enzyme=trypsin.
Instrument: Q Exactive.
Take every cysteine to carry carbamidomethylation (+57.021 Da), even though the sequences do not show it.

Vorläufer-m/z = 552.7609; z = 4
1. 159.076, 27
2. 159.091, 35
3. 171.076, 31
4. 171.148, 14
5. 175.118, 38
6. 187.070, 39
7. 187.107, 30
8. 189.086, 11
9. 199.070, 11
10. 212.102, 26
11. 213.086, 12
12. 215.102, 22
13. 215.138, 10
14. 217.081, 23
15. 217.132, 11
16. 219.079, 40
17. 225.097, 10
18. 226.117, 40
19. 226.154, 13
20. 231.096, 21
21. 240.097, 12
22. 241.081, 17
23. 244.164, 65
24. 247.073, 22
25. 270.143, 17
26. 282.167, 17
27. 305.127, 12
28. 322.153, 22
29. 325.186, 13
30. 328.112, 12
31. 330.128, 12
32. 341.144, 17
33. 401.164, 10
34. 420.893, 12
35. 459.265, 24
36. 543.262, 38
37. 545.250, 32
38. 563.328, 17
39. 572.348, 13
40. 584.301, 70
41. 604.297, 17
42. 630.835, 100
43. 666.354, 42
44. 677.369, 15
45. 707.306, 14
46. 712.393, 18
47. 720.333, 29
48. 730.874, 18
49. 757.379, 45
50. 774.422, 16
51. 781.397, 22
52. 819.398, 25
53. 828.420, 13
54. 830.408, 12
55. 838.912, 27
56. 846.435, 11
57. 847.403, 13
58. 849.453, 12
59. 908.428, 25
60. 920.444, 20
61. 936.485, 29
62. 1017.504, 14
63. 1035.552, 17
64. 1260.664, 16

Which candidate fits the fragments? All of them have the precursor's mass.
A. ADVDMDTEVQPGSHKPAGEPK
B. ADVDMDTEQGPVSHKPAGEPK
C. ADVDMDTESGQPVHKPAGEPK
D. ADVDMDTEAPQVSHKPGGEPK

Choose D, ADVDMDTEAPQVSHKPGGEPK. For the b and y ions, the match counts are 8 for A, 8 for B, 8 for C and 16 for D.

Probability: 0.99
Assignments:
mz,ion
244.164,y2 +PK
187.107,y3++ +E
584.301,y6 +PGG
712.393,y7 +K
849.453,y8 +H
936.485,y9 +S
1035.552,y10 +V
1260.664,y12 +PQ
630.835,y12++
420.893,y12+++
666.354,y13++ +A
730.874,y14++ +E
781.397,y15++ +T
838.912,y16++ +D
187.070,b2 +AD
401.164,b4 +VD
226.154,y2-H2O
159.076,a2
212.102,internal-PGG
325.186,internal-PQV
330.128,internal-DVD
341.144,internal-PGGE
677.369,internal-PQVSHK